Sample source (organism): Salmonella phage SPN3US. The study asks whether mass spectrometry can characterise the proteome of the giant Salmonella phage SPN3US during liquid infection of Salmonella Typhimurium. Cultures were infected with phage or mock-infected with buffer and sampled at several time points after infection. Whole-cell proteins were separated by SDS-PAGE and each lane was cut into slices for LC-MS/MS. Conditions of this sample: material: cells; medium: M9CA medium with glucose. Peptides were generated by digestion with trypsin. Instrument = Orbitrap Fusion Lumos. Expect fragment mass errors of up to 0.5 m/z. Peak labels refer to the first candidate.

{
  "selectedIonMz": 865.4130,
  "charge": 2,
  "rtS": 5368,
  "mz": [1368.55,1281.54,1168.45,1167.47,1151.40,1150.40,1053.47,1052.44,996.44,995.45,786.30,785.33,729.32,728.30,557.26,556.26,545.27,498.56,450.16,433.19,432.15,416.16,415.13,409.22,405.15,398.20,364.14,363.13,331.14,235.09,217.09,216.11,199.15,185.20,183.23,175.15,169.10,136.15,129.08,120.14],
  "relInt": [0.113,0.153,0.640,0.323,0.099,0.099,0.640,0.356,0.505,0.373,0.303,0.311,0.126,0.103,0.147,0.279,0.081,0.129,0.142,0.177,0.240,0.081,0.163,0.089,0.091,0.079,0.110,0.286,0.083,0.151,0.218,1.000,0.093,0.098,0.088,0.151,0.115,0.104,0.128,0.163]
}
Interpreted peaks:
175.15 y1
409.22 y3
556.26 y4
728.30 y6
785.33 y7
995.45 y9
498.56 y9²⁺
1052.44 y10
1167.47 y11
216.11 b2
363.13 b3
450.16 b4
1150.40 y11-NH3
199.15 b2-NH3
432.15 b4-H2O
545.27 b5-H2O
120.14 imm F
Interpretation: TNFSLN(+0.98)GPLGGDFSFR - strong, 90%
Molecular formula: C78H112N20O25 | Monoisotopic mass: 1728.8107 Da | Precursor mass error: +0.4 ppm | Share of listed intensity explained: 49% | Backbone bonds with an ion: 11 of 15 | Measured neutral mass: 1728.811 Da | Order not shown by the fragments: T1-N2, P8-L9, G11-D12, S14-F15